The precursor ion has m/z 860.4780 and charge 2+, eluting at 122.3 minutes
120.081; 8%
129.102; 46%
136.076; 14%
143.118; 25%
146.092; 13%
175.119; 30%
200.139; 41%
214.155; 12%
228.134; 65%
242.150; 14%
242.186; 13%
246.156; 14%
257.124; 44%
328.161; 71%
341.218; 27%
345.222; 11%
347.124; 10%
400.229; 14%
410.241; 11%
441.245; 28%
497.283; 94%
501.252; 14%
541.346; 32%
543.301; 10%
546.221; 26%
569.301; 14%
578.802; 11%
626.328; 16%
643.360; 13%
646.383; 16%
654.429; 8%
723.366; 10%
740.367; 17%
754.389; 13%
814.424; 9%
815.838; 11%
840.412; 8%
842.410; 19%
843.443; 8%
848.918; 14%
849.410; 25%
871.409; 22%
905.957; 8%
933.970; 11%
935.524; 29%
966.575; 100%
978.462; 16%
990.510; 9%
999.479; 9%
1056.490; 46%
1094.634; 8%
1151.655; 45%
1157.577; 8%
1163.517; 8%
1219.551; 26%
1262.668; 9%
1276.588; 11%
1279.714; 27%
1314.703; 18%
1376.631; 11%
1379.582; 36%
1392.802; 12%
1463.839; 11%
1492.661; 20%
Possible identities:
  [Carbamidomethyl]-AQALQGQPSQLPVVAR [leaning]
Peak assignments: 966.575 y9, 328.161 b3, 1151.655 y11, 257.124 b2, 541.346 y5, 175.119 y1, 441.245 b4, 1279.714 y12, 626.328 b6, 246.156 y2, 569.301 b5, 754.389 b7, 1392.802 y13, 1463.839 y14, 345.222 y3, 1262.668 y12-17, 654.429 y6, 1094.634 y10

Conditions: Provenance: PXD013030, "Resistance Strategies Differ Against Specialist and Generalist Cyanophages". The sample: organism: Synechococcus; treatment: cyanophage infection. Cleaved with trypsin. Tandem mass spectra were obtained on Q Exactive by means of HCD fragmentation.